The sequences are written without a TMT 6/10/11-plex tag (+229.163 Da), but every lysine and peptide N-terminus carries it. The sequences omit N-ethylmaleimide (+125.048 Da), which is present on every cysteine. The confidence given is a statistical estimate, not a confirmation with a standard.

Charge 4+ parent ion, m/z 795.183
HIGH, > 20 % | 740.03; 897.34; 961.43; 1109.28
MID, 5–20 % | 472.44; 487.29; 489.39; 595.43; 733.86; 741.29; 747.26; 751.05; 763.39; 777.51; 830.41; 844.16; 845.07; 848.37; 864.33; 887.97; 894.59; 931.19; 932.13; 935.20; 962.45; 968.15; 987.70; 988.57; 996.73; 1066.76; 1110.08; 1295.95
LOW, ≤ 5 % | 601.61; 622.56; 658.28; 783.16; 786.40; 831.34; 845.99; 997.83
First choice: QEPYTLPQGFTWDALDLGDRGVLK
Probability correct: 99%
Close rivals: none
Modifications: only the fixed ones; Intensity explained: 74%; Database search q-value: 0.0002; Protein match: Glycylpeptide N-tetradecanoyltransferase 1 (Nmt1, O70310); Location: 147-170; Species: Mus musculus; Order not fixed by the main ion series: Q1-E2, P3-Y4, P7-Q8, A14-L15, D16-G21, L23-K24
What each peak is:
* 472.44 = y2-NH3 or b6-H2O++
* 487.29 = b2
* 489.39 = y2
* 601.61 = y9++
* 740.03 = y18+++
* 747.26 = b4
* 751.05 = y12++
* 777.51 = y19+++
* 830.41 = b5-H2O or b12-H2O++
* 844.16 = y13++
* 848.37 = b5
* 887.97 = b13-H2O++
* 894.59 = y14++
* 897.34 = b13++
* 961.43 = b6
* 962.45 = b6 iso1
* 968.15 = y15++
* 987.70 = y16-H2O++
* 996.73 = y16++
* 1109.28 = y18++
* 1295.95 = b21++

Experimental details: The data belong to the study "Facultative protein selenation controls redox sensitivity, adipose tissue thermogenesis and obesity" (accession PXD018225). Taxonomy: Mus musculus. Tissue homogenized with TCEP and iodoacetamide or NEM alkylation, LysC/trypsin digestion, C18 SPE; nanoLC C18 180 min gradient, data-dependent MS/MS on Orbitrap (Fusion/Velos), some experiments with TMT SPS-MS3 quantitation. The sample was digested using trypsin. Data were collected with CID fragmentation on LTQ Orbitrap Velos. Fragment m/z values are accurate only to about 0.5.